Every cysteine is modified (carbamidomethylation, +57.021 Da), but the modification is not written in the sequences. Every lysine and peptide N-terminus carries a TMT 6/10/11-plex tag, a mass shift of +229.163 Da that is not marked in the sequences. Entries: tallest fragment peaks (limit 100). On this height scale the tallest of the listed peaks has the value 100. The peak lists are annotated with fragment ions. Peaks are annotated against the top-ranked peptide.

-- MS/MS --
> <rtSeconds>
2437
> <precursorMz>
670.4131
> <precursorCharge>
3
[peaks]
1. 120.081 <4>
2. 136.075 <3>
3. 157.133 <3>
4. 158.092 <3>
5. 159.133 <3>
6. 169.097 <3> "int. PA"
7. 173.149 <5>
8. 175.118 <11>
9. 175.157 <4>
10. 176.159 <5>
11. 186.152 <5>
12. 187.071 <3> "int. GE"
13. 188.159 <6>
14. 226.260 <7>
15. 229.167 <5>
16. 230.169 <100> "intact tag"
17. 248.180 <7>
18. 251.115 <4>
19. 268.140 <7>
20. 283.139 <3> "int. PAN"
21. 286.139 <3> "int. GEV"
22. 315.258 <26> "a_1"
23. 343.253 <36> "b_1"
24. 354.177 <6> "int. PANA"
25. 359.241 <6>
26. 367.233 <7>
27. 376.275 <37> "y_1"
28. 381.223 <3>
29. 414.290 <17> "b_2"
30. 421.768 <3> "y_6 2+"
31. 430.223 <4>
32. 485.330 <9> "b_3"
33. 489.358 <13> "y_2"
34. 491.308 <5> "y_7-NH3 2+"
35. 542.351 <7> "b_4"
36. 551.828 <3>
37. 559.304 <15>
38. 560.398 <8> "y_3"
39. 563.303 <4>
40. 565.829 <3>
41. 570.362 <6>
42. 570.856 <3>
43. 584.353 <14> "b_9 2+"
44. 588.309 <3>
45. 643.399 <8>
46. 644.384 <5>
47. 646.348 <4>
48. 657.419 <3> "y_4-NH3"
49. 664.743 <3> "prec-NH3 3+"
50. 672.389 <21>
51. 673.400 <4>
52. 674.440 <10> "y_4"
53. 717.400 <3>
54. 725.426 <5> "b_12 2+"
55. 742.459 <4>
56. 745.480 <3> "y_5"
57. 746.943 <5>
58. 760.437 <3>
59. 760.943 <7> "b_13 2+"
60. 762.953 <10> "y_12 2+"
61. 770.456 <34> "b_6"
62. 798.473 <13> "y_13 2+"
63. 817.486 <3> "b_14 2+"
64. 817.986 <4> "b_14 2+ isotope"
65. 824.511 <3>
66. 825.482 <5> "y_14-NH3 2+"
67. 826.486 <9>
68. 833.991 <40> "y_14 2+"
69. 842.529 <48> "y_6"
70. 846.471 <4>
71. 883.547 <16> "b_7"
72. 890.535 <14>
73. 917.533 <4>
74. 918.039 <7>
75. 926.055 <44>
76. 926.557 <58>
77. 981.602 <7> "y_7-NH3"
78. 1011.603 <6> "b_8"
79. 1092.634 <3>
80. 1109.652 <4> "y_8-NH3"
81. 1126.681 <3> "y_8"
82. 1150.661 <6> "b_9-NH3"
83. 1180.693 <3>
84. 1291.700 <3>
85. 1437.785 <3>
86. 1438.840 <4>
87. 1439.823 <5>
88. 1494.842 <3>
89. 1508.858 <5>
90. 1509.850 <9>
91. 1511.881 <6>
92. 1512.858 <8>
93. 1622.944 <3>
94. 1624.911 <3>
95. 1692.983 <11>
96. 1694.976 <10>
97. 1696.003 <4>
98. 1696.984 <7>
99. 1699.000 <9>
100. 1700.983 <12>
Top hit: IAAGEVIQRPANAIK
P(correct): 99%
Modifications: only the fixed ones; Molecular formula: C84[13C]8H159N23[15N]2O24; Calculated monoisotopic mass: 2008.2199 Da; Mass error: -1.2 ppm; Intensity explained: 54%; Protein: DNA mismatch repair protein Mlh1 (MLH1, P40692); Position in protein: 19-33; Protein's organism: Homo sapiens; Order not shown by the fragments: E5-V6

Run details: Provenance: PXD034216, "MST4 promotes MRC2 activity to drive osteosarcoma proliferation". Sample species: Homo sapiens. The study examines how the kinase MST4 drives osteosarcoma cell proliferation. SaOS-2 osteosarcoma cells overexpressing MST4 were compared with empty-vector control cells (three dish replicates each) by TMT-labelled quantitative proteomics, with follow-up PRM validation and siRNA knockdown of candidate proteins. The protein sample was treated with trypsin for digestion. Fragmentation by HCD; spectra measured on Orbitrap Fusion.